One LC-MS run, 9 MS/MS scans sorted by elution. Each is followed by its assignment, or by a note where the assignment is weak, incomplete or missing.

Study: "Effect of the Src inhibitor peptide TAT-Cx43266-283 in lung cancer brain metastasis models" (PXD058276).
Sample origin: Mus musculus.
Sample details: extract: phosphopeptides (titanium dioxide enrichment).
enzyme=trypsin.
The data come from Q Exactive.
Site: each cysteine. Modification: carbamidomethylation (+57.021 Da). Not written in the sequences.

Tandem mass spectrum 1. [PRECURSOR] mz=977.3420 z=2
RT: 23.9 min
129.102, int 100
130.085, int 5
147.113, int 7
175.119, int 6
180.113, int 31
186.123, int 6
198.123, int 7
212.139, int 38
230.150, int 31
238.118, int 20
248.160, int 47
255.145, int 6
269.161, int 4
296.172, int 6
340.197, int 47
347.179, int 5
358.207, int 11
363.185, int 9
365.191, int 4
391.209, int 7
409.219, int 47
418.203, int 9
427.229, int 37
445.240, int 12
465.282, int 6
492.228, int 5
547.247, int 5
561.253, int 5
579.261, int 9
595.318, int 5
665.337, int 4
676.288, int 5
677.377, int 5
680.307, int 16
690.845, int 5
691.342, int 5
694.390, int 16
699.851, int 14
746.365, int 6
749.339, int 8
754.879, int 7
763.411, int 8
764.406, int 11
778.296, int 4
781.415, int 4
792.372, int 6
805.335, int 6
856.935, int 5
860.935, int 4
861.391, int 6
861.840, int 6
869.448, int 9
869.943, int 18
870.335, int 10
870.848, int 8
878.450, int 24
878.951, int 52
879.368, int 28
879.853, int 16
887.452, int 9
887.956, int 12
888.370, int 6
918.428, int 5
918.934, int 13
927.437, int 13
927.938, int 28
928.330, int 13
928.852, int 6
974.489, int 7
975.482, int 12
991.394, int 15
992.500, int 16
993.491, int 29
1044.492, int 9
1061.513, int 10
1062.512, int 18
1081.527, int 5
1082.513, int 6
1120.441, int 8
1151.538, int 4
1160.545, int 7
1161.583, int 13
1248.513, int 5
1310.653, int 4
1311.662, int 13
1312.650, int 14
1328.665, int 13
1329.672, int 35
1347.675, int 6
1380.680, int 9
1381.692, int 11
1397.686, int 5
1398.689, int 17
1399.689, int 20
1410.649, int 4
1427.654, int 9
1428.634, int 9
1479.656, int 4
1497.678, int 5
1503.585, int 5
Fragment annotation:
- 175.12: y1
- 186.12: b2
- 255.15: b3-98
- 418.20: y4
- 547.25: y5
- 676.29: y6
- 805.34: y7
- 991.39: y9
- 1120.44: y10
- 1248.51: y11
- 1503.59: y14-98
Peptide: KGS[+79.9663]GS[+79.9663]EQEGEEEEGGER [90%]
Mods: phosphorylation on S3 and phosphorylation on S5 | Cleavages seen: 9 of 16 | From protein: RNA polymerase-associated protein CTR9 homolog (Ctr9, Q62018) | Species: Mus musculus

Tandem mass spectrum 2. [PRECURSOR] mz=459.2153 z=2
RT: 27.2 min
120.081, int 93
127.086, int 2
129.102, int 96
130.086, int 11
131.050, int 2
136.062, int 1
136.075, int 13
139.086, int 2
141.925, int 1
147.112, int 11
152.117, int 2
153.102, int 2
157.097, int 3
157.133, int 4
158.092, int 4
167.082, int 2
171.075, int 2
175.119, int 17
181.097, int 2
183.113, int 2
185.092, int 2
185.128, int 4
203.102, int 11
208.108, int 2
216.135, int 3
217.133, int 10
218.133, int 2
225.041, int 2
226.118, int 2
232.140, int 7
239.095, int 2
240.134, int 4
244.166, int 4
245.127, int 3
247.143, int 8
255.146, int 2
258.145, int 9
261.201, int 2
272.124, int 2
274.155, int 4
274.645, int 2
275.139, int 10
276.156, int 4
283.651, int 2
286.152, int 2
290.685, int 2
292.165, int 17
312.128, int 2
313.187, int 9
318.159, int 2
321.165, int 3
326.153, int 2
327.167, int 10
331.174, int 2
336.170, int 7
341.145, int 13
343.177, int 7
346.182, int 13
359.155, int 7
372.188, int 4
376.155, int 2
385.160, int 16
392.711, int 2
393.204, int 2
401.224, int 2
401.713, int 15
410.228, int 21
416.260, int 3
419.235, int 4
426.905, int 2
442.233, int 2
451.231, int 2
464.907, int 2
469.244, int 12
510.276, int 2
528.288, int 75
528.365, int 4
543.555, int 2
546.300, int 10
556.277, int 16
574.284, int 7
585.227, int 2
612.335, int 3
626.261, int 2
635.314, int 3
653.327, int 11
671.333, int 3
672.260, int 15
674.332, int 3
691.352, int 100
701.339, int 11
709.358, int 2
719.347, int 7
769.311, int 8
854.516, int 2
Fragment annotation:
- 136.08: imm. Y
- 158.09: y1-17
- 175.12: y1
- 232.14: y2
- 274.16: b2-18
- 275.14: b2-17
- 292.17: b2
- 346.18: y3
- 410.23: precursor-98^2
- 442.23: y4-17
- 528.29: y5-98
- 626.26: y5
- 691.35: y6-98
Peptide: KYS[+79.9663]LNGR [99%]
Mods: phosphorylation on S3 | Cleavages seen: 4 of 6 | From protein: Nuclear factor of activated T-cells, cytoplasmic 1 (Nfatc1, O88942) | Species: Mus musculus

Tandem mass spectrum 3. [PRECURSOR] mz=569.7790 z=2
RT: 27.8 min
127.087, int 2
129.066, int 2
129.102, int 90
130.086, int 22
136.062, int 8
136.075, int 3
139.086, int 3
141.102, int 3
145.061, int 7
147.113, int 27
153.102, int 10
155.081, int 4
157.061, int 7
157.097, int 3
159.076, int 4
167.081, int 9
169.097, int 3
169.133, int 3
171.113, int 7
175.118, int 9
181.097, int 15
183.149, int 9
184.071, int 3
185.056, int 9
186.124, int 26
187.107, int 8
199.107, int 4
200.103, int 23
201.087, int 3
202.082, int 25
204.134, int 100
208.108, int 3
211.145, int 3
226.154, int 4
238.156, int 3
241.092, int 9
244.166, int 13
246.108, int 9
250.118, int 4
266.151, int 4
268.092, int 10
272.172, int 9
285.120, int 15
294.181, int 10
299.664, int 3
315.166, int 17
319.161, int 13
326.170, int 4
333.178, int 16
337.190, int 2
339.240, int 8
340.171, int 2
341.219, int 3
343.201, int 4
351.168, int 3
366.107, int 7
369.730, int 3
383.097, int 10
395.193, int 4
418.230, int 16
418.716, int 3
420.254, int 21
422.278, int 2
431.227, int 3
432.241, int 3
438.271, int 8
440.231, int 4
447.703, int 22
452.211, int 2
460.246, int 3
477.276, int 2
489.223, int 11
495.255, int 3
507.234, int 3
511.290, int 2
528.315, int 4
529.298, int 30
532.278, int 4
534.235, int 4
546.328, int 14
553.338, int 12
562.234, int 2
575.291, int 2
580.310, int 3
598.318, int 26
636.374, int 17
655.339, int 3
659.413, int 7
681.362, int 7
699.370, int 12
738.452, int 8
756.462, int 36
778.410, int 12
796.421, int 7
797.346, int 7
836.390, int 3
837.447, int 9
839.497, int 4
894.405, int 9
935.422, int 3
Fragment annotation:
- 129.10: y1-18
- 130.09: y1-17
- 147.11: y1
- 184.07: b2-18
- 185.06: b2-17
- 186.12: y2-18
- 187.11: y2-17
- 202.08: b2
- 204.13: y2
- 285.12: b3-98
- 319.16: y3
- 339.24: internal PIK
- 369.73: y7-18^2
- 383.10: b3
- 418.23: y4
- 420.25: y8-98^2
- 477.28: y9-98^2
- 495.26: b5-98
- 528.32: y5-18
- 529.30: y5-17
- 546.33: y5
- 553.34: internal PIKVD
- 659.41: y6
- 738.45: y7-18
- 756.46: y7
- 837.45: b8-98
- 839.50: y8-98
- 935.42: b8
Peptide: SNT[+79.9663]PIKVDGK [99%]
Mods: phosphorylation on T3 | Cleavages seen: 8 of 9

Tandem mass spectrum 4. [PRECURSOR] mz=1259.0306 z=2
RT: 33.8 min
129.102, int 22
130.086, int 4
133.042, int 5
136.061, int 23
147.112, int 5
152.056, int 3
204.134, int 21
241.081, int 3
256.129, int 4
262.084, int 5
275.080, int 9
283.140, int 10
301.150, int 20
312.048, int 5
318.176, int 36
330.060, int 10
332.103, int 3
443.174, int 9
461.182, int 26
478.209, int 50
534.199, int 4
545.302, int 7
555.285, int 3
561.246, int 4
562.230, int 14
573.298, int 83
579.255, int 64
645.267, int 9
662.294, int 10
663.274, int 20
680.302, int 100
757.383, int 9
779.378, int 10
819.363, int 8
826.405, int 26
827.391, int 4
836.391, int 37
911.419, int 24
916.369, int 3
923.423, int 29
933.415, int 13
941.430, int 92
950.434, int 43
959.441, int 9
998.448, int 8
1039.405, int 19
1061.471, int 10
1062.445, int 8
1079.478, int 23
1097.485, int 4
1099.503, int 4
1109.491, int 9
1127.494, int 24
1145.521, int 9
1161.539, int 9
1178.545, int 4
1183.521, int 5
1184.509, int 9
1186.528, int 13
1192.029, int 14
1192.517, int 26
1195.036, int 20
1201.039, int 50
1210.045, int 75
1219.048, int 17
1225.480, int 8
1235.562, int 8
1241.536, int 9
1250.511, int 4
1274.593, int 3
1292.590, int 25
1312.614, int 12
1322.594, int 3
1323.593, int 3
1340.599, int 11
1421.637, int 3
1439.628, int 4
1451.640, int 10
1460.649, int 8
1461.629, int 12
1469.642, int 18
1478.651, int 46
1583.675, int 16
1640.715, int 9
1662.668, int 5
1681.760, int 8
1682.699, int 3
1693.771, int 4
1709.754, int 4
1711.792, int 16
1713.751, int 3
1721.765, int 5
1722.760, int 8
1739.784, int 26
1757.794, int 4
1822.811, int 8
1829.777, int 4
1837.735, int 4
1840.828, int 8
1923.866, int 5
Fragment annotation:
- 129.10: y1-18
- 130.09: y1-17
- 133.04: imm. C(cam)
- 147.11: y1
- 204.13: y2
- 262.08: internal TC
- 275.08: internal CN
- 301.15: y3-17
- 318.18: y3
- 332.10: internal CNG
- 461.18: y4-17
- 478.21: y4
- 545.30: a5
- 555.29: b5-18
- 561.25: y5-18
- 562.23: y5-17
- 573.30: b5
- 579.26: y5
- 662.29: y6-18
- 663.27: y6-17
- 680.30: y6
- 757.38: b7
- 779.38: y7
- 819.36: y8-17
- 826.41: b8-98
- 836.39: y8
- 933.42: y9-17
- 941.43: b9-98
- 950.43: y9
- 998.45: b10-98
- 1039.41: b9
- 1061.47: y10-18
- 1062.45: y10-17
- 1079.48: y10
- 1127.49: b11-98
- 1178.55: y11
- 1184.51: b12-98
- 1210.05: precursor-98^2
- 1225.48: b11
- 1235.56: y12
- 1241.54: b13-98
- 1250.51: precursor-17^2
- 1292.59: y13
- 1340.60: b14-98
- 1421.64: y14
- 1460.65: y15-18
- 1461.63: y15-17
- 1469.64: b15-98
- 1478.65: y15
- 1583.68: b16-98
- 1640.72: b17-98
- 1739.78: b18-98
- 1840.83: b19-98
Peptide: LSSERPSS[+79.9663]DGEGGVENGVTTCNGK [85%]; or LSSERPS[+79.9663]SDGEGGVENGVTTCNGK [10%]
Mods: phosphorylation on S8 | Cleavages seen: 17 of 23 | From protein: Actin filament-associated protein 1 (Afap1, Q80YS6) | Species: Mus musculus

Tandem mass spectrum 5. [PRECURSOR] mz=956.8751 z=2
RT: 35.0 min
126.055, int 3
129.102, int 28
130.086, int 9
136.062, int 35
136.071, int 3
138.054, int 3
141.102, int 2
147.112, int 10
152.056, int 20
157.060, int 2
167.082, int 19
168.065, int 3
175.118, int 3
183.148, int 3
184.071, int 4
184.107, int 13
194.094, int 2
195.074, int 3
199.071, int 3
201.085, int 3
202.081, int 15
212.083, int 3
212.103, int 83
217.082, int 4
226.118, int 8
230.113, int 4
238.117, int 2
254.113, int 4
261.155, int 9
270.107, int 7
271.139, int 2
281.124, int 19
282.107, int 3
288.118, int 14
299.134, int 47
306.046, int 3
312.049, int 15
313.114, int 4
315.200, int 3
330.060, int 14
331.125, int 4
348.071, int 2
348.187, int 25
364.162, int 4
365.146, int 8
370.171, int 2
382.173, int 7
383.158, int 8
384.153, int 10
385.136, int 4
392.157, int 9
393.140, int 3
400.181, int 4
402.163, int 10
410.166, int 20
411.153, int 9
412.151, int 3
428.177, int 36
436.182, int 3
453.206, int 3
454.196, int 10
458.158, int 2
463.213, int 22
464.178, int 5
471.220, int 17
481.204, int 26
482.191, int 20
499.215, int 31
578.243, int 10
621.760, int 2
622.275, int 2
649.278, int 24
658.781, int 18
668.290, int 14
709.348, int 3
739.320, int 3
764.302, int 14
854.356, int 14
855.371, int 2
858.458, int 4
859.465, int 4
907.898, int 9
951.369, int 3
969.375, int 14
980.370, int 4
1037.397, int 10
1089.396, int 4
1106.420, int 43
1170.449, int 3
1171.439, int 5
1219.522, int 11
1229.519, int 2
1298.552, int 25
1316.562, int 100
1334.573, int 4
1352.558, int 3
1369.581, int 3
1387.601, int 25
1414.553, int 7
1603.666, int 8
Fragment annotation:
- 129.10: y1-18
- 130.09: y1-17
- 147.11: y1
- 184.07: internal NS-18
- 184.11: a2
- 194.09: b2-18
- 195.07: b2-17
- 199.07: internal SE-18
- 201.09: internal EA
- 202.08: internal NS
- 212.10: b2
- 217.08: internal SE
- 261.16: y2
- 270.11: internal SEA-18
- 271.14: a3
- 281.12: b3-18
- 282.11: b3-17
- 288.12: internal SEA
- 299.13: b3
- 313.11: internal NSE-18
- 331.13: internal NSE
- 348.19: y3
- 400.18: a4
- 402.16: internal NSEA
- 410.17: b4-18
- 411.15: b4-17
- 428.18: b4
- 463.21: y4
- 471.22: a5
- 481.20: b5-18
- 482.19: b5-17
- 499.22: b5
- 578.24: y5
- 649.28: y6
- 658.78: y13-98^2
- 709.35: b7
- 764.30: y7
- 907.90: precursor-98^2
- 980.37: y9
- 1037.40: y10
- 1106.42: y11-98
- 1219.52: y12-98
- 1316.56: y13-98
- 1352.56: b14-98
- 1387.60: y14-98
- 1414.55: y13
- 1603.67: y16-98
Peptide: PNSEAPLS[+79.9663]GSEDADDSNK [90%]
Mods: phosphorylation on S8 | Cleavages seen: 14 of 17

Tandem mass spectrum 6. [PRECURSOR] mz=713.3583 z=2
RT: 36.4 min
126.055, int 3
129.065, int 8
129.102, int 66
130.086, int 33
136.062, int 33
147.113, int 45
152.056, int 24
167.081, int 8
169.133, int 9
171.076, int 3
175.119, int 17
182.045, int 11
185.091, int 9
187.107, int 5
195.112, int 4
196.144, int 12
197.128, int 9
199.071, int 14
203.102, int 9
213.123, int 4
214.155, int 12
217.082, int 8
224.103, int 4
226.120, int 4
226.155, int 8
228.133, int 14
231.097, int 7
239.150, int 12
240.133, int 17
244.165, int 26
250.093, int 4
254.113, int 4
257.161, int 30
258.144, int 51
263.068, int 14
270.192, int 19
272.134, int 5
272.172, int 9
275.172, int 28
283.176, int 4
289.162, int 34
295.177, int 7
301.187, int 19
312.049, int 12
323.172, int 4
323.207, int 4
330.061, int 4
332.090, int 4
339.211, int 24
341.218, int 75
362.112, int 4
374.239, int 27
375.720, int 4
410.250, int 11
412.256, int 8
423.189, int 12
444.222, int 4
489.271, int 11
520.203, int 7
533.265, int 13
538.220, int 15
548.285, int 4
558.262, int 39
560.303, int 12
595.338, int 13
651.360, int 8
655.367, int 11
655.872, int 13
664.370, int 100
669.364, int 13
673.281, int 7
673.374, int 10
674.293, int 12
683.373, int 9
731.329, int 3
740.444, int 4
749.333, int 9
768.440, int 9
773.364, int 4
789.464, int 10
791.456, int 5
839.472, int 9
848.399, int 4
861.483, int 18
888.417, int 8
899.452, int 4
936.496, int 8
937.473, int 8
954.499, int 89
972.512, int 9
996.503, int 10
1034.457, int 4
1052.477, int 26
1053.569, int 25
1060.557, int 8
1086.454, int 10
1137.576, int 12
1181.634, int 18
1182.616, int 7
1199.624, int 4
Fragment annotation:
- 129.07: internal AG
- 129.10: y1-18
- 130.09: y1-17
- 147.11: y1
- 185.09: internal TT-18
- 203.10: internal TT
- 228.13: internal VQ
- 257.16: y2-18
- 258.14: y2-17
- 270.19: b2
- 275.17: y2
- 339.21: b3-98
- 374.24: y3
- 410.25: b4-98
- 489.27: y4
- 560.30: y5
- 664.37: precursor-98^2
- 669.36: b7-98
- 749.33: b7-18
- 768.44: b8-98
- 839.47: b9-98
- 848.40: b8-18
- 954.50: b10-98
- 1034.46: b10-18
- 1052.48: b10
- 1053.57: b11-98
- 1181.63: b12-98
Peptide: RLS[+79.9663]AGTTVADVQK [90%]; or RLSAGT[+79.9663]TVADVQK [5%]
Mods: phosphorylation on S3 | Cleavages seen: 6 of 12 | From protein: Pleckstrin homology-like domain family B member 2 (Phldb2, Q8K1N2) | Species: Mus musculus

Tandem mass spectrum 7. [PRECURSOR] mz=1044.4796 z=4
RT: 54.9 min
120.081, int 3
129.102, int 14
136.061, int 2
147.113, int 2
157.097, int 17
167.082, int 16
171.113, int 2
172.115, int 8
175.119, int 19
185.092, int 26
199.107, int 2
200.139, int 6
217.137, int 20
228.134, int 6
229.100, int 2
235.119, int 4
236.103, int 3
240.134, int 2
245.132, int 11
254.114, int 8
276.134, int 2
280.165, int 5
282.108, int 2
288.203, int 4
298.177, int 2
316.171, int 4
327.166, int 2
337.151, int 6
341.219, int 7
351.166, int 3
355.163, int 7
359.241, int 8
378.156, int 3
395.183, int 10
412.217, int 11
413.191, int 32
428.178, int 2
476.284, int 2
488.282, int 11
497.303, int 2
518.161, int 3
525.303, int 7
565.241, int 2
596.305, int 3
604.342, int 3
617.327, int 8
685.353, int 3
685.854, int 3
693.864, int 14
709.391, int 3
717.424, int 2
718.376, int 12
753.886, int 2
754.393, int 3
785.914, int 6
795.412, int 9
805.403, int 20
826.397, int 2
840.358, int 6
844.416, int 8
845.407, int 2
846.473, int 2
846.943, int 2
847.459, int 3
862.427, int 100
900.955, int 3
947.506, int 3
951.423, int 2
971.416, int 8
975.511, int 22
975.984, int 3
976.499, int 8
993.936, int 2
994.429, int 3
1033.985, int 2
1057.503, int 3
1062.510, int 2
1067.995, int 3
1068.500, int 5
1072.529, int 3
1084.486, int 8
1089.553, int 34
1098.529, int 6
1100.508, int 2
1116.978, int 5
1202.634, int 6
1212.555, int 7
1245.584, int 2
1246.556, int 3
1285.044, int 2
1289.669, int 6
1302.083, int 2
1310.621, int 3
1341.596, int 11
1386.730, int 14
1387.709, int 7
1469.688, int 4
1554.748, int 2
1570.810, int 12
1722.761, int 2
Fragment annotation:
- 120.08: imm. F
- 157.10: internal PS-28
- 167.08: internal PS-18
- 171.11: internal LG
- 175.12: y1
- 185.09: internal PS
- 199.11: internal TP
- 200.14: internal LN-28
- 217.14: internal ML-28
- 228.13: internal LN
- 229.10: internal PM
- 235.12: internal HP
- 245.13: internal ML
- 276.13: b2
- 280.17: internal PSL-18
- 288.20: y2
- 298.18: internal PSL
- 341.22: internal LNL
- 359.24: y3
- 395.18: b3-18
- 412.22: internal PSLN
- 413.19: b3
- 428.18: internal PNTD
- 488.28: y4
- 525.30: internal PSLNL
- 596.31: internal PSPSLN
- 617.33: y5
- 685.35: y13-17^2
- 685.85: y13-17^2 13C
- 693.86: y13^2
- 718.38: y6
- 785.91: y15^2
- 805.40: y7
- 840.36: b7
- 844.42: y8-18
- 845.41: y8-17
- 862.43: y8
- 971.42: b8
- 975.51: y9
- 993.94: b17-18^2
- 994.43: b17-17^2
- 1068.00: b19-98^2
- 1068.50: b19-98^2 13C
- 1072.53: y10-17
- 1084.49: b9
- 1089.55: y10
- 1116.98: b19^2
- 1202.63: y11
- 1212.56: b10
- 1289.67: y12
- 1341.60: b11
- 1386.73: y13
- 1469.69: b12
- 1570.81: y15
Peptide: FQHPNTDMLQEKPSS[+79.9663]PSPMPSSTPSPSLNLGSTEEAIR [45%]; or FQHPNTDMLQEKPSSPS[+79.9663]PMPSSTPSPSLNLGSTEEAIR [40%]; or FQHPNTDMLQEKPS[+79.9663]SPSPMPSSTPSPSLNLGSTEEAIR [10%]
From protein: Caveolae-associated protein 2 (Cavin2, Q63918) | Species: Mus musculus

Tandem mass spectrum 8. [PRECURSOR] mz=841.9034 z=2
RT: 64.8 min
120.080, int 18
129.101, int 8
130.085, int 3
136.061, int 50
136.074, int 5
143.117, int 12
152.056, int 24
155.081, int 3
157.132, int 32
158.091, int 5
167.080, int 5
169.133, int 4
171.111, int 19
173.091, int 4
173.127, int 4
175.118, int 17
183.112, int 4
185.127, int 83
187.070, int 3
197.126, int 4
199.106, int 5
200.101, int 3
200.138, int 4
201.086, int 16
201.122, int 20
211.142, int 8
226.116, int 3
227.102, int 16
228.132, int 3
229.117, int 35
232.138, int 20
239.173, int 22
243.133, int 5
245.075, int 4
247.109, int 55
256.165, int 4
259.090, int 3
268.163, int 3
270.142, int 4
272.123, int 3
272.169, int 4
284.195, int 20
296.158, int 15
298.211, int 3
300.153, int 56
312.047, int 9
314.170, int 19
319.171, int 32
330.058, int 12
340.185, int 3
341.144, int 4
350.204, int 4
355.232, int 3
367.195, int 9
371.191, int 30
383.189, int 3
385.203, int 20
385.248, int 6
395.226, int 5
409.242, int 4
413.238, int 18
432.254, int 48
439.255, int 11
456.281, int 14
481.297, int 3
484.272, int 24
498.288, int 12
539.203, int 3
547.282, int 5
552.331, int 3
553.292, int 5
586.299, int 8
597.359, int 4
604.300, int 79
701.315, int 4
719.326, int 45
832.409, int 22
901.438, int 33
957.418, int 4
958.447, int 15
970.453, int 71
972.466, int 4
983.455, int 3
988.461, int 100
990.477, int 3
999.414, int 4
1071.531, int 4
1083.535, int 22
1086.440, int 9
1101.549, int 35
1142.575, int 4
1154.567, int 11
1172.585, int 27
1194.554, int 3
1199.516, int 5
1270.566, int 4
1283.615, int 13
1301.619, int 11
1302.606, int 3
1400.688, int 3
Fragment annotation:
- 143.12: internal AV-28
- 157.13: a2
- 158.09: y1-17
- 171.11: internal AV
- 173.09: internal EA-28
- 173.13: internal LS-28
- 175.12: y1
- 183.11: internal LS-18
- 185.13: b2
- 201.09: internal EA
- 201.12: internal LS
- 229.12: internal VE
- 232.14: y2
- 284.20: b3
- 296.16: internal EAL-18
- 300.15: internal AVE
- 314.17: internal EAL
- 319.17: y3
- 371.19: internal AVEA
- 395.23: b4-18
- 413.24: b4
- 432.25: y4
- 456.28: a5
- 484.27: b5
- 547.28: y5
- 586.30: y6-18
- 597.36: b6
- 604.30: y6
- 701.32: y7-18
- 719.33: y7
- 832.41: y8
- 901.44: y9-98
- 988.46: y10-98
- 999.41: y9
- 1086.44: y10
- 1101.55: y11-98
- 1172.59: y12-98
- 1199.52: y11
- 1270.57: y12
- 1301.62: y13-98
- 1400.69: y14-98
Peptide: LAVEALSS[+79.9663]LDGDLSGR [95%]
Mods: phosphorylation on S8 | Cleavages seen: 14 of 15 | From protein: Creatine kinase B-type (Ckb, Q04447) | Species: Mus musculus

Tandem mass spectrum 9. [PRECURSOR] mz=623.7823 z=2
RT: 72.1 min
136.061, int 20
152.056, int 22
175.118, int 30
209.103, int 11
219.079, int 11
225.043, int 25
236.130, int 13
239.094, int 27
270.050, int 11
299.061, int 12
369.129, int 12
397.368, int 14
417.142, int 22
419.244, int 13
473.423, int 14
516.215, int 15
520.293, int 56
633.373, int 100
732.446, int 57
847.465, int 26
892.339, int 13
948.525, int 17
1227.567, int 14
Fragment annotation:
- 175.12: y1
- 417.14: b4-98
- 419.24: y3
- 516.22: b5-98
- 520.29: y4
- 633.37: y5
- 732.45: y6
- 847.47: y7
- 948.53: y8
Peptide: S[+79.9663]MTDVLTMLR [70%]; or SMT[+79.9663]DVLTMLR [25%]